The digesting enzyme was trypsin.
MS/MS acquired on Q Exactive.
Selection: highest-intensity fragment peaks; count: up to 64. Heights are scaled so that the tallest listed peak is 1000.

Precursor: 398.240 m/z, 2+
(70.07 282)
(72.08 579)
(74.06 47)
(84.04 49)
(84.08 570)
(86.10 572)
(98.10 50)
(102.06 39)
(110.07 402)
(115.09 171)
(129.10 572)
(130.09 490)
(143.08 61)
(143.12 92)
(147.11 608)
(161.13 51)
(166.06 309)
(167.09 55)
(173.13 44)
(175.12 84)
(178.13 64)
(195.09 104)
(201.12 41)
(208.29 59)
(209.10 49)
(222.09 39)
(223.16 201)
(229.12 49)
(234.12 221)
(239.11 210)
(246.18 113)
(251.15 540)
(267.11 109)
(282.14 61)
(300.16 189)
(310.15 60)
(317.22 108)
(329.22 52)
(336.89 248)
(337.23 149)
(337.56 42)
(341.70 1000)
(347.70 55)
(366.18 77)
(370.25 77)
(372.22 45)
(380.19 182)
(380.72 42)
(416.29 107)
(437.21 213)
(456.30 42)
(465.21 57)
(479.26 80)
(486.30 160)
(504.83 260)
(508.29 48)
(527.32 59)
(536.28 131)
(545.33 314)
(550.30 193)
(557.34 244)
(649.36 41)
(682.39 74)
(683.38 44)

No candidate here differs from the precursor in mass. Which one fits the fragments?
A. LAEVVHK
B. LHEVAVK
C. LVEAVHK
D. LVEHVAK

Best fit: B

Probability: 99%
Assignments:
* 341.70 = y6++
* 147.11 = y1+
* 72.08 = imm. V
* 86.10 = imm. L/I
* 129.10 = y1-H2O+
* 84.08 = imm. K-NH3
* 251.15 = b2+
* 130.09 = y1-NH3+
* 110.07 = imm. H
* 545.33 = y5+
* 437.21 = HEVA internal
* 239.11 = HE-CO internal
* 223.16 = a2+
* 550.30 = b5+
* 300.16 = EVA internal
* 380.19 = b3+
* 246.18 = y2+
* 267.11 = HE internal
* 317.22 = y3+
* 416.29 = y4+
* 479.26 = b4+
* 366.18 = HEV internal
* 682.39 = y6+
* 282.14 = EVA-H2O internal
* 527.32 = y5-H2O+
* 84.04 = imm. E-H2O
* 229.12 = EV internal
* 201.12 = EV-CO internal
* 102.06 = imm. E